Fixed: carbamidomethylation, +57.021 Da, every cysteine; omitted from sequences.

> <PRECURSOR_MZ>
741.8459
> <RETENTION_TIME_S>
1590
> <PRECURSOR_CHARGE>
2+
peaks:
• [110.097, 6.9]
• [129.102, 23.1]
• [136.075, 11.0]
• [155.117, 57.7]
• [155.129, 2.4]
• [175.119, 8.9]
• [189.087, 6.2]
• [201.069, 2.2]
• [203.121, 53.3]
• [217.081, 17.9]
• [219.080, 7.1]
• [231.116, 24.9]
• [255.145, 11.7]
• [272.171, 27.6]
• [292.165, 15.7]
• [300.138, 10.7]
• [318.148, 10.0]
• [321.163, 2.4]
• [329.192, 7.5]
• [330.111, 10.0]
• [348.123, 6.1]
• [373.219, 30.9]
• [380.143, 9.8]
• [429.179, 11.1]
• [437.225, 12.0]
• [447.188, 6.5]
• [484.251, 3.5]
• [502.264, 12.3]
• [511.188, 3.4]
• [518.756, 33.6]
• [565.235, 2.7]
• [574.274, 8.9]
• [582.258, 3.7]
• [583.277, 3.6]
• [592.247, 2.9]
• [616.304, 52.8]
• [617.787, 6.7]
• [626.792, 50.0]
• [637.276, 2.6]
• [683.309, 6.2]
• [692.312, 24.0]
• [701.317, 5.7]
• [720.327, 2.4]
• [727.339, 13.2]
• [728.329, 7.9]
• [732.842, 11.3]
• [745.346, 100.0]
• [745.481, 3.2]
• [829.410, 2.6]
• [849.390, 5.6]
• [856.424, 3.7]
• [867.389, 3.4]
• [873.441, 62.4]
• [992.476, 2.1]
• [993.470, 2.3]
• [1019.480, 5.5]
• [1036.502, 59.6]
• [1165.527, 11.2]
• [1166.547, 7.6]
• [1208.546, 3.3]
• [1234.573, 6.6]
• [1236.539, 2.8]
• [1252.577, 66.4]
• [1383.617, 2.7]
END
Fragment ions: {"745.346": "y6", "1252.577": "y10", "873.441": "y7", "1036.502": "y8", "203.121": "a2", "616.304": "y5", "626.792": "y10²⁺", "518.756": "y8²⁺", "373.219": "y3", "272.171": "y2", "231.116": "b2", "692.312": "y11²⁺", "217.081": "SE internal", "292.165": "YK internal", "727.339": "y6-H2O", "502.264": "y4", "437.225": "y7²⁺", "255.145": "y2-NH3", "732.842": "p-H2O²⁺", "429.179": "b4-H2O", "136.075": "imm(Y)", "300.138": "b3-H2O", "318.148": "b3", "330.111": "MSE-H2O internal", "380.143": "SEY internal", "574.274": "y9-H2O²⁺", "175.119": "y1", "219.080": "MS internal", "617.787": "y10-H2O²⁺", "1234.573": "y10-H2O", "447.188": "b4", "683.309": "y11-H2O²⁺", "189.087": "SE-CO internal", "348.123": "MSE internal", "1019.480": "y8-NH3", "583.277": "y9²⁺", "484.251": "y4-H2O", "511.188": "MSEY internal", "867.389": "b7", "592.247": "b5-H2O", "1383.617": "y11", "201.069": "MS-H2O internal"}
Proposed sequence: VMSEYKENETPR
Conf.: 0.99
PTMs: none | Elemental formula: C62H99N17O23S | Intensity explained: 83% | Protein: Putative ankyrin repeat domain-containing protein 26-like protein (ANKRD26P1, Q6NSI1) | Protein's organism: Homo sapiens | Measured neutral mass: 1481.677 Da

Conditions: Sample source (organism): Homo sapiens. The spectra were recorded with HCD fragmentation.